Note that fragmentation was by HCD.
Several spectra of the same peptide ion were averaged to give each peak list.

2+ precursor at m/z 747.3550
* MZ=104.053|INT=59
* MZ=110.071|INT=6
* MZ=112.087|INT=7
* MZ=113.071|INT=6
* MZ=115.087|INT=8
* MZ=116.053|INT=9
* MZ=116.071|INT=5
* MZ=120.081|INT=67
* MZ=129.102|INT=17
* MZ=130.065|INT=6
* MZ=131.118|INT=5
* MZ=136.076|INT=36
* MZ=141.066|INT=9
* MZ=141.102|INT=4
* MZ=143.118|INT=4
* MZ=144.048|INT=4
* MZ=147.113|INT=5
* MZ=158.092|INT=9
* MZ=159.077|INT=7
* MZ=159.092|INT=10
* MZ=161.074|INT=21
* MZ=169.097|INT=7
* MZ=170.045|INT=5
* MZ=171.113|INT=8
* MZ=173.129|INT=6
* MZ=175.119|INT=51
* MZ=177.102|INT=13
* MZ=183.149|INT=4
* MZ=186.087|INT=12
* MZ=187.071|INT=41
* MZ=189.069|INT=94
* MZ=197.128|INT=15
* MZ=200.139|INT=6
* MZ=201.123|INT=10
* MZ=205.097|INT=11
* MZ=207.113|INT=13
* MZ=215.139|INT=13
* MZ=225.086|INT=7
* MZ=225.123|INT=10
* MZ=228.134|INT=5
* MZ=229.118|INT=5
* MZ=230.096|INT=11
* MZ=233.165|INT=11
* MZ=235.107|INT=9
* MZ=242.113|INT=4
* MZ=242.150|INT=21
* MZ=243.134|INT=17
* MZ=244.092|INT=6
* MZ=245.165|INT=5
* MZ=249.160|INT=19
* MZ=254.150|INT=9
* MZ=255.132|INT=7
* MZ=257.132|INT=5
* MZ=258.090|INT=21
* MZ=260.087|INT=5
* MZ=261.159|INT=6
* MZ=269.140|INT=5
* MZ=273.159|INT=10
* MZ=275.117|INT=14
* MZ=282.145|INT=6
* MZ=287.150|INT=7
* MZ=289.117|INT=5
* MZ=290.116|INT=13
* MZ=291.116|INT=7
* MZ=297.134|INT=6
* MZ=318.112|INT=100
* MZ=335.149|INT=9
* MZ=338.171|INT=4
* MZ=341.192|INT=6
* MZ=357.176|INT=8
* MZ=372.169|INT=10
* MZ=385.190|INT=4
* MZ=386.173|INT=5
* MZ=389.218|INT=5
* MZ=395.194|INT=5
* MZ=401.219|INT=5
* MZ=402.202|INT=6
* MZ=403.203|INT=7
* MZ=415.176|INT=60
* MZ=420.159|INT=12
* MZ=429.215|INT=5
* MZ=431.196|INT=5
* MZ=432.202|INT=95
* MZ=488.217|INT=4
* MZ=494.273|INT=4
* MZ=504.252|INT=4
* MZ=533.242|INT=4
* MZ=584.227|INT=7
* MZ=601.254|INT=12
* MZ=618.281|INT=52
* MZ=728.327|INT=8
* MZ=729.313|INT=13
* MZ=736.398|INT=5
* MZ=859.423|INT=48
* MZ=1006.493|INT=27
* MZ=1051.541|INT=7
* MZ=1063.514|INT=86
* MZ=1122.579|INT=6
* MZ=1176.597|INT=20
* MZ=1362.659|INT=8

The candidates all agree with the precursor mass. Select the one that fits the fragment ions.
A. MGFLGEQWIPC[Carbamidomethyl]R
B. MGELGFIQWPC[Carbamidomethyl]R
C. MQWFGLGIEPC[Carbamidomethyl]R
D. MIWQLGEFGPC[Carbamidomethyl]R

The peptide is MGELGFIQWPC[Carbamidomethyl]R (B). Matching the b and y ions to the spectrum gives 6 for A, 13 for B, 4 for C and 6 for D.

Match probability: 0.99
Ion assignments: immonium M 104.053; immonium R-NH3 112.087; immonium F 120.081; int(LG-CO) 143.118; y1-NH3 158.092; int(GE-CO) 159.077; immonium W 159.092; a2 161.074; int(LG) 171.113; y1 175.119; int(GF-CO) 177.102; int(GE) 187.071; b2 189.069; int(GF) 205.097; int(EL-CO) 215.139; int(EL-H2O) 225.123; int(PC[Carbamidomethyl]-CO) 230.096; int(FI-CO) 233.165; int(IQ) 242.150; int(EL) 243.134; int(PC[Carbamidomethyl]) 258.090; int(FI) 261.159; a3 290.116; b3 318.112; y2 335.149; int(GELG) 357.176; int(FIQ) 389.218; a4 403.203; y3-NH3 415.176; b4 431.196; y3 432.202; b5 488.217; y4-NH3 601.254; y4 618.281; y5-NH3 729.313; y6 859.423; y7 1006.493; y8 1063.514; y9 1176.597; y11 1362.659